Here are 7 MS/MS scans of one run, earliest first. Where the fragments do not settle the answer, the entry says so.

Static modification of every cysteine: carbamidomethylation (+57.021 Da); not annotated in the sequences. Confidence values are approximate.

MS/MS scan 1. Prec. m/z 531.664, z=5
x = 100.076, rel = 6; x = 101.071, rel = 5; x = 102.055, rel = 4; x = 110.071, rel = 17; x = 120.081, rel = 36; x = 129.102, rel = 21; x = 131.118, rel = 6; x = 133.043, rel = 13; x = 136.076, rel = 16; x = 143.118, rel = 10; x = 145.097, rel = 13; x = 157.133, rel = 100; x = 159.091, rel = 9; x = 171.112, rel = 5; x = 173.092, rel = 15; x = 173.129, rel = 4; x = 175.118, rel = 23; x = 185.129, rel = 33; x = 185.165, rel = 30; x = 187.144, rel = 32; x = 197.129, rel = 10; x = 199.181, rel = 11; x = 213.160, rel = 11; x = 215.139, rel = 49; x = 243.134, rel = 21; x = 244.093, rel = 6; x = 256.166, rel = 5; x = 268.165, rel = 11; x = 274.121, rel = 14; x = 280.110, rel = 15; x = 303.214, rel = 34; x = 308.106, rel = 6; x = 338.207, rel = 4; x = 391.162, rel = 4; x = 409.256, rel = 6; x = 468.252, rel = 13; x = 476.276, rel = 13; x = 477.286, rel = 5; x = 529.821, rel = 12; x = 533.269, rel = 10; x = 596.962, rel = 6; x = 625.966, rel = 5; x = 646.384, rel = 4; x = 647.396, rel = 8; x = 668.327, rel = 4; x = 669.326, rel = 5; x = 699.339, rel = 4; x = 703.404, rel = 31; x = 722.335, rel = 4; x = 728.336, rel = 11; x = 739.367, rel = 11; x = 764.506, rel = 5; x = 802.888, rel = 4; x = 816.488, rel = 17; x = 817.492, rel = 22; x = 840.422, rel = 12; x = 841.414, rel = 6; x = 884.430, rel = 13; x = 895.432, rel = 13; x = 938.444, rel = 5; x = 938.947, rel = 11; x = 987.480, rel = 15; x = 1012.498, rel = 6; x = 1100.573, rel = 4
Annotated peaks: 175.118 y1, 303.214 y2, 668.327 y5, 739.367 y6, 840.422 y7, 987.480 y8, 1100.573 y9, 802.888 y13^2, 596.962 y15^3, 938.444 y16^2, 625.966 y16^3, 728.336 y18^3, 185.129 b2, 256.166 b3, 722.335 y6-NH3, 699.339 b13-H2O^2, 157.133 a2, 102.055 imm(E), 110.071 imm(H), 120.081 imm(F), 133.043 imm(C(cam)), 136.076 imm(Y), 669.326 y5 M+1, 938.947 y16^2 M+1
Sequence: AIATLCFSPSHETHLFTASYDKR at M+2
Posterior probability: 99%
Calculated mass: 2651.2802 Da
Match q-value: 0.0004
Organism: Mus musculus

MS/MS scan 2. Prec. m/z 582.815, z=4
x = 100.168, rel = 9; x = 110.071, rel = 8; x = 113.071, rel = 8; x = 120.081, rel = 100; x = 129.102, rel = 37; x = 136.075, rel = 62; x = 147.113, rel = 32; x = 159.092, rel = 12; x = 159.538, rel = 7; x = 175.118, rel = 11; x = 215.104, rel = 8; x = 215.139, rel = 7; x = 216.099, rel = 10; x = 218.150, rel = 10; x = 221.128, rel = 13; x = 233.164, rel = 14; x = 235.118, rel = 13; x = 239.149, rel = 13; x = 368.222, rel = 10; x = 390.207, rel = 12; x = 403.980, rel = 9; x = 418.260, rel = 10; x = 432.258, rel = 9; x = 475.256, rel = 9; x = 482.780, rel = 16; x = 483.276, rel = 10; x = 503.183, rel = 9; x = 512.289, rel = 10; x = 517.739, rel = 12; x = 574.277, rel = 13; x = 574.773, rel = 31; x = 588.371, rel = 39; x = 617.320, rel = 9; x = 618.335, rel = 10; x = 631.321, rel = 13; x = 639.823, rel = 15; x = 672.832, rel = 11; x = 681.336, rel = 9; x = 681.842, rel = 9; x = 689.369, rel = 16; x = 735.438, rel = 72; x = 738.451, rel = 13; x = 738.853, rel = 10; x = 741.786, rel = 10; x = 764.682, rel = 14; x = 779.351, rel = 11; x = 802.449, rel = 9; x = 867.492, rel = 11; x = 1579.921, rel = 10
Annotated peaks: 147.113 y1, 218.150 y2, 418.260 y4, 588.371 y6, 735.438 y7, 368.222 y7^2, 639.823 b11^2, 129.102 y1-H2O, 239.149 b2-H2O, 120.081 b2-H2O^2, 517.739 b9-H2O^2, 574.277 b10-H2O^2, 574.773 b10-NH3^2, 631.321 b11-NH3^2, 681.336 b12-H2O^2, 681.842 b12-NH3^2, 738.853 b13-NH3^2, 215.139 LT internal, 216.099 TN internal, 235.118 HP internal, 110.071 imm(H), 136.075 imm(Y)
Sequence: QKPGHPEYDILTNVFAVLSAK at M+1
Posterior probability: 90%
Calculated mass: 2326.2321 Da
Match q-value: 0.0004
Organism: Mus musculus

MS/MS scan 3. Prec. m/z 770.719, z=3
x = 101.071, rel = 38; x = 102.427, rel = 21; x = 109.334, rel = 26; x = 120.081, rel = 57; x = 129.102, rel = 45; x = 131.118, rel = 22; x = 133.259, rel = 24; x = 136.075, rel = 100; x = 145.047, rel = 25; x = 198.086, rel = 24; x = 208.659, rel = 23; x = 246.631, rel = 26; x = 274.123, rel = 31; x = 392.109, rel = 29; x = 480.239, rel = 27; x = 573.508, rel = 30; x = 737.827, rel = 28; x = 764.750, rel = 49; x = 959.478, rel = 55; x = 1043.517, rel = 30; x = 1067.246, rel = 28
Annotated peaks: 959.478 y8, 480.239 y8^2, 392.109 b3, 120.081 imm(F)
Sequence: M(ox)EDLSLGDVLLFPIDDKESR at M+2
Posterior probability: 50%
Other candidates: another sequence or form (confidence 50%)

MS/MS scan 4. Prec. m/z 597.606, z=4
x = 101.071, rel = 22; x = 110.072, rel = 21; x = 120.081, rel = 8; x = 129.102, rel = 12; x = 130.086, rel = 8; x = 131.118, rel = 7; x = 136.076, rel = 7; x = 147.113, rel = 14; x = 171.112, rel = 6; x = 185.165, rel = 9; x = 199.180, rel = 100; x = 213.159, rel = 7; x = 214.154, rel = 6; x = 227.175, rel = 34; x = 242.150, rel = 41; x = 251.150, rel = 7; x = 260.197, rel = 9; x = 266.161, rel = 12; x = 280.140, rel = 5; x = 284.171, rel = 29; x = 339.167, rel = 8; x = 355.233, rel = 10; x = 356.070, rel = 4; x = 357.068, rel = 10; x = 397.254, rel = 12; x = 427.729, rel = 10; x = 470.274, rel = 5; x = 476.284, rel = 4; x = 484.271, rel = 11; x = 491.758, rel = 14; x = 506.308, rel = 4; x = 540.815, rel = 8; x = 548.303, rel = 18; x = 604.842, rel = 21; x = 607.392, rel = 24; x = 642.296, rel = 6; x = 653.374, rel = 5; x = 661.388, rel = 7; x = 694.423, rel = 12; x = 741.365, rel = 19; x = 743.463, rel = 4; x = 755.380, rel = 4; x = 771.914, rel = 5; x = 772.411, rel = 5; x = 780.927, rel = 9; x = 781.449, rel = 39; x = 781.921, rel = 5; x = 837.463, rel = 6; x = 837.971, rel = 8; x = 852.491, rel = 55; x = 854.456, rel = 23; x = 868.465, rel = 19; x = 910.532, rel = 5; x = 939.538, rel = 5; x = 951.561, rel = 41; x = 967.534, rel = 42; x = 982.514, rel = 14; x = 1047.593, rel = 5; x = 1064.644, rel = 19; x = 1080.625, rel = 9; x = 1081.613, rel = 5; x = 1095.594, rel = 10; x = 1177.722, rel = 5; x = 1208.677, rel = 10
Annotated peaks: 147.113 y1, 284.171 y2, 397.254 y3, 607.392 y5, 694.423 y6, 781.449 y7, 852.491 y8, 951.561 y9, 476.284 y9^2, 1064.644 y10, 1177.722 y11, 227.175 b2, 506.308 b5, 653.374 b6, 868.465 b9, 967.534 b10, 484.271 b10^2, 1080.625 b11, 540.815 b11^2, 1208.677 b12, 604.842 b12^2, 661.388 b13^2, 129.102 y1-H2O, 130.086 y1-NH3, 266.161 y2-H2O, 199.180 a2, 939.538 a10, 171.112 VA internal, 185.165 VL-CO internal, 213.159 VL internal, 214.154 LQ-CO internal, 242.150 LQ internal, 251.150 LH internal, 280.140 AAH internal, 355.233 LQL internal, 101.071 imm(Q), 110.072 imm(H), 120.081 imm(F)
Sequence: LLAAHFSAGVLQLLVASSPILHK at M+2
Posterior probability: 99%
Calculated mass: 2384.3944 Da
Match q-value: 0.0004
Organism: Mus musculus

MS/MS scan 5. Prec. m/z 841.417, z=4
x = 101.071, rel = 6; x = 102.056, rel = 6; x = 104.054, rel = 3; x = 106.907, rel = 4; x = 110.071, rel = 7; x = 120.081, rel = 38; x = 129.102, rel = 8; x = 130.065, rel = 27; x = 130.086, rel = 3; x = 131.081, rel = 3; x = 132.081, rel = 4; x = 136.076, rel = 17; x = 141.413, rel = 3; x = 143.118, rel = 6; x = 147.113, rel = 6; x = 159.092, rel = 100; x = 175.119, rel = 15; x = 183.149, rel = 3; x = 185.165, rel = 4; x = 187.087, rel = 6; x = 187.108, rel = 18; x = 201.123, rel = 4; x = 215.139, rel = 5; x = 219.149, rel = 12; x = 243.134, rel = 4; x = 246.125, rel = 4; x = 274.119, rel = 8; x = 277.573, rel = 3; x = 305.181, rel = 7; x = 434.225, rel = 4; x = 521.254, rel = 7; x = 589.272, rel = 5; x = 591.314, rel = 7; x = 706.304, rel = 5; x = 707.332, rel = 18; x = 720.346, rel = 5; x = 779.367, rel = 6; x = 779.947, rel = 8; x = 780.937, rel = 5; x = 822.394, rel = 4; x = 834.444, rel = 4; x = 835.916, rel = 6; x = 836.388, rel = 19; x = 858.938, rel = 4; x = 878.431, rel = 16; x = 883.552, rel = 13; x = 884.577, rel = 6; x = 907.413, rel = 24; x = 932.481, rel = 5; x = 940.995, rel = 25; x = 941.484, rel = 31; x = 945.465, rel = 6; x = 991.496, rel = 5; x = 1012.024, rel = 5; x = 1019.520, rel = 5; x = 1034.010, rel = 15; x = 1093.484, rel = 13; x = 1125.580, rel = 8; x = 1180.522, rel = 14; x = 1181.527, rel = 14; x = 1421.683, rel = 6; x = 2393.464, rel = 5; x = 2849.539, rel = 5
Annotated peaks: 147.113 y1, 305.181 y3, 434.225 y4, 521.254 y5, 707.332 y6, 836.388 y7, 907.413 y8, 1093.484 y9, 1180.522 y10, 945.465 b8, 779.367 b13^2, 835.916 b14^2, 940.995 b16^2, 1034.010 b17^2, 129.102 y1-H2O, 130.086 y1-NH3, 201.123 y2-NH3, 932.481 b16-NH3^2, 1125.580 b19-NH3^2, 246.125 CL-CO internal, 274.119 CL internal, 101.071 imm(Q), 102.056 imm(E), 110.071 imm(H), 120.081 imm(F), 159.092 imm(W), 1181.527 y10 M+1
Sequence: FEEAFAHLKPQVCLPLWISWAEWSESAK at M+3
Posterior probability: 99%
Calculated mass: 3358.6485 Da
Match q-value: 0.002
Organism: Mus musculus

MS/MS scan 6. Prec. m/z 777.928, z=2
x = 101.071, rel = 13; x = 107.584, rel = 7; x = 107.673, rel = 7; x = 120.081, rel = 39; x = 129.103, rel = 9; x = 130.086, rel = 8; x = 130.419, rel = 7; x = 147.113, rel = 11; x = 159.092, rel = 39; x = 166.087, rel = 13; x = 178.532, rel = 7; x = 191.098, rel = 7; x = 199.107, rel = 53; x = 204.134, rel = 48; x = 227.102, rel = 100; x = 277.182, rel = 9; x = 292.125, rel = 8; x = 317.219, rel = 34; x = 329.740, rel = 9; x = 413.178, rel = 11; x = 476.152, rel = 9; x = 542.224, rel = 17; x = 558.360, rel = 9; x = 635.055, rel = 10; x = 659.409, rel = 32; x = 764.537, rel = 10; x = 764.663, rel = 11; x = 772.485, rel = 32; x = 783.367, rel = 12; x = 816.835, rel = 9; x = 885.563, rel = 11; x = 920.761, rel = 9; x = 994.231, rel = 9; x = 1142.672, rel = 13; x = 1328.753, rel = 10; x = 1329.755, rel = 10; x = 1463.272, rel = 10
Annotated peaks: 147.113 y1, 204.134 y2, 317.219 y3, 558.360 y5, 659.409 y6, 772.485 y7, 885.563 y8, 1142.672 y10, 1328.753 y11, 227.102 b2, 413.178 b3, 542.224 b4, 783.367 b6, 129.103 y1-H2O, 130.086 y1-NH3, 199.107 a2, 101.071 imm(Q), 159.092 imm(W), 1329.755 y11 M+1
Sequence: PEWEQLITQLLGK
Posterior probability: 99%
Calculated mass: 1553.8453 Da
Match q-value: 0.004
Organism: Mus musculus

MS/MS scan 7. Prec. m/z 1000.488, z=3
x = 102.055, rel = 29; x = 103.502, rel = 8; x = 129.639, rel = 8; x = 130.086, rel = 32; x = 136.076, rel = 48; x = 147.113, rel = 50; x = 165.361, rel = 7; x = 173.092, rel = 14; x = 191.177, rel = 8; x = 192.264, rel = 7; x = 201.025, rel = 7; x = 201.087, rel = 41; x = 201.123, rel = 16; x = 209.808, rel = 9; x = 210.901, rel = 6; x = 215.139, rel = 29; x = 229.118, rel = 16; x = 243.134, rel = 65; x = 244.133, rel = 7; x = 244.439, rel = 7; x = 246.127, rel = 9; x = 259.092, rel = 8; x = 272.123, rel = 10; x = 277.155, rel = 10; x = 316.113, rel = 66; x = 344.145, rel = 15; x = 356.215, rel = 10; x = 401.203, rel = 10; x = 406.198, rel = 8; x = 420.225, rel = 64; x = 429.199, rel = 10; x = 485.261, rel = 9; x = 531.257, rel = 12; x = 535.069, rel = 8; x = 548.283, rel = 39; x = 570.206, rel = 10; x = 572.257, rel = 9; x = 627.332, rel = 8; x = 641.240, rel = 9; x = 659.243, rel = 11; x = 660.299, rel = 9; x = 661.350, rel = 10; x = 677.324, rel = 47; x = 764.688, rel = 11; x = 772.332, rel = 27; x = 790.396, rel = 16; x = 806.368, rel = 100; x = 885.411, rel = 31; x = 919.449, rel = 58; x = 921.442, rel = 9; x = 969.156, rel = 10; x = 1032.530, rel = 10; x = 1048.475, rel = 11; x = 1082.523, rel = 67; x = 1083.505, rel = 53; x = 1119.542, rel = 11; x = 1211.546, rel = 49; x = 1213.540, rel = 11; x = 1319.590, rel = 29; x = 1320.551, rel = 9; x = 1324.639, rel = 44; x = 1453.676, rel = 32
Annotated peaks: 147.113 y1, 420.225 y3, 548.283 y4, 677.324 y5, 806.368 y6, 919.449 y7, 1082.523 y8, 1211.546 y9, 1324.639 y10, 1453.676 y11, 201.087 b2, 316.113 b3, 429.199 b4, 659.243 b6, 772.332 b7, 885.411 b8, 1048.475 b9, 1319.590 b12, 130.086 y1-NH3, 531.257 y4-NH3, 660.299 y5-NH3, 641.240 b6-H2O, 173.092 a2, 401.203 a4, 201.123 DL-CO internal, 215.139 EI-CO internal, 229.118 DL internal, 243.134 EI internal, 259.092 EE internal, 272.123 AAE internal, 277.155 LY internal, 344.145 DLD internal, 356.215 EIL internal, 406.198 IEY internal, 485.261 EILE internal, 102.055 imm(E), 136.076 imm(Y)
Sequence: AEDLDDLLYAAEILEIEYLEEQCLK at M+1
Posterior probability: 99%
Calculated mass: 2997.4417 Da
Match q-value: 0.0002
Organism: Mus musculus

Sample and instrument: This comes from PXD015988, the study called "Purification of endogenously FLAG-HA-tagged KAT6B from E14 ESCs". The material is from Mus musculus. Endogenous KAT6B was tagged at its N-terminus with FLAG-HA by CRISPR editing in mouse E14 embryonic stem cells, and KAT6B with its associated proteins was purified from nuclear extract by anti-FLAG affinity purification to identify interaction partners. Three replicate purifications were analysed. Sample conditions: strain: E14 embryonic stem cells; material: nuclear extract; genotype: endogenous N-terminal FLAG-HA-tagged Kat6b; treatment: FLAG affinity purification, bait KAT6B; extract: anti-FLAG pull-down eluate, in-gel trypsin digest. The proteins were cleaved with trypsin. Data were collected with HCD fragmentation on Orbitrap Fusion Lumos.